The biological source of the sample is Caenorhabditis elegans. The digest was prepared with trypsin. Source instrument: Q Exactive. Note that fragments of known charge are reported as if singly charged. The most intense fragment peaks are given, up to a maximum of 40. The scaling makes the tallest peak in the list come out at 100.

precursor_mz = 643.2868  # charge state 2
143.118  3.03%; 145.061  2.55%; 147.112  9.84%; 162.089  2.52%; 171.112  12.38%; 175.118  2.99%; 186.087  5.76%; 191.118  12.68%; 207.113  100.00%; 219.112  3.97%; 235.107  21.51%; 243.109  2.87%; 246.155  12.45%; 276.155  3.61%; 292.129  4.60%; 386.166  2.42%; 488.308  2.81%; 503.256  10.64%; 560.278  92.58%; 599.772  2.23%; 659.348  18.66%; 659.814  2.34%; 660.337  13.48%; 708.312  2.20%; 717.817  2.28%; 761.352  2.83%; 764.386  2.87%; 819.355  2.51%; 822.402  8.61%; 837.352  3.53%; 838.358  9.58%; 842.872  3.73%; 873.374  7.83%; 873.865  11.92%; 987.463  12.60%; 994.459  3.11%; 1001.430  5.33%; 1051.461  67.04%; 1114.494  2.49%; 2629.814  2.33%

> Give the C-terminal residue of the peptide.
It is lysine (K).

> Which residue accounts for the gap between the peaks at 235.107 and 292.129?
The peaks are 57.022 apart, matching glycine (G) with residue mass 57.021.

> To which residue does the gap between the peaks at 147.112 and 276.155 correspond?
A gap of 129.043 fits glutamate (E), residue mass 129.043.

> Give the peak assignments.
147.112: y1 +K | 276.155: y2 +E | 488.308: y4 +LV | 764.386: y6 +EM[+15.9949] | 1051.461: y9 +GN[+0.9840]D | 599.772: y10++ +F | 235.107: b2 +SF | 292.129: b3 +G | 987.463: y9-CH4SO | 207.113: a2

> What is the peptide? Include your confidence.
SFGN[+0.9840]DEM[+15.9949]LVEK
Probability: 0.95
Not ruled out: none found